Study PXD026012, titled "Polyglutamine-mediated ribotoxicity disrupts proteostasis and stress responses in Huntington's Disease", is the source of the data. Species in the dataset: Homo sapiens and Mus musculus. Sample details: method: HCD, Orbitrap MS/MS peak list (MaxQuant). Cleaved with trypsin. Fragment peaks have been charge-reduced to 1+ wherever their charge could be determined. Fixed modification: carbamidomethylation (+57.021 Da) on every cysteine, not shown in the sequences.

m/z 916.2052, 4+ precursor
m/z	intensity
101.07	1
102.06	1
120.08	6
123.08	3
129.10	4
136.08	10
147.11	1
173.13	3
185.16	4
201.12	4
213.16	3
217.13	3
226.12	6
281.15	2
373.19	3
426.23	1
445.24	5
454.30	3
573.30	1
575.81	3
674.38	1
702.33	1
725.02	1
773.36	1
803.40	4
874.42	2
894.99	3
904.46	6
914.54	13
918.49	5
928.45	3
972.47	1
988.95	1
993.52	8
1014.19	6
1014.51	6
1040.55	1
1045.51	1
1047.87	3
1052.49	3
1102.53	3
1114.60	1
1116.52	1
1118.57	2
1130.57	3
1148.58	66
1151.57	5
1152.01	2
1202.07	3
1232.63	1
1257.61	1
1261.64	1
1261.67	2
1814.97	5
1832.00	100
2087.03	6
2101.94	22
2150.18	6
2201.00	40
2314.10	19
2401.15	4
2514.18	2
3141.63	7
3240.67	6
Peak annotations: y1 +K 147.11, y6 674.38, y7 +E 803.40, y8 +T 904.46, y10 +PF 1148.58, y11 +L 1261.67, b2 +LS 201.12, b4 +PQ 426.23, b5 +F 573.30, b19 3+ 725.02, b21 +EV 2401.15, b22 +L 2514.18, b22 2+ 1257.61, y1-H2O 129.10, y10-H2O 1130.57, a2 173.13, internal PQF 373.19, immonium Q 101.07, immonium E 102.06, immonium F 120.08
Likeliest peptide: LSPQFPSEEDSFHKFVAPEEVLPFTEGDILEK
Reliability: probable, 90%
Modifications: none
Calculated monoisotopic mass: 3660.7876 Da
Matched intensity: 26%
Bonds covered: 10 of 31
Protein match: Translation initiation factor eIF2B subunit beta (Eif2b2, Q99LD9)
Observed mass: 3660.792 Da